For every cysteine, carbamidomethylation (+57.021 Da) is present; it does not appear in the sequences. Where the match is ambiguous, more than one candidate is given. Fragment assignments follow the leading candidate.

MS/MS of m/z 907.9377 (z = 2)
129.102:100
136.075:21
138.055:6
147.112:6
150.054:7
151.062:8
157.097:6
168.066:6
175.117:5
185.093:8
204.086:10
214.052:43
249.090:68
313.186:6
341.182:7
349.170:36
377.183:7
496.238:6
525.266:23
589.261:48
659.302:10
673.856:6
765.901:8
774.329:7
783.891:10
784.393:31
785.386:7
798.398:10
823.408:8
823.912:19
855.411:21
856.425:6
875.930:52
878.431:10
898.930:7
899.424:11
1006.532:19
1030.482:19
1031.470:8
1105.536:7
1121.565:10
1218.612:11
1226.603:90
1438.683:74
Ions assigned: int(VG-CO) 129.102, Imm-Y 136.075, int(VG) 157.097, b2-CH4SO 185.093, b2 249.090, b3-CH4SO 313.186, int(KPD) 341.182, y3 349.170, b3 377.183, y4 496.238, b5-CH4SO 525.266, b5 589.261, y5 659.302, y6 774.329, y14^2 783.891, b7 785.386, b15^2 855.411, p-CH4SO^2 875.930, p-H2O^2 898.930, p-NH3^2 899.424, y9 1030.482, y11 1226.603, y13 1438.683
Top candidate: TM(ox)KPDPVGAKDYFKDS, probability 99%
Calculated mass: 1813.8557 Da
Mass error: +2.9 ppm
Share of listed intensity explained: 73%
Organism: Nasonia vitripennis
Measured neutral mass: 1813.861 Da
Order not fixed by the main ion series: T1-M2, P4-D5, P6-V7, G8-K10, K14-D15

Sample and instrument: The sample comes from Nasonia vitripennis. Protein digestion was performed with trypsin. The instrument used was Q Exactive HF.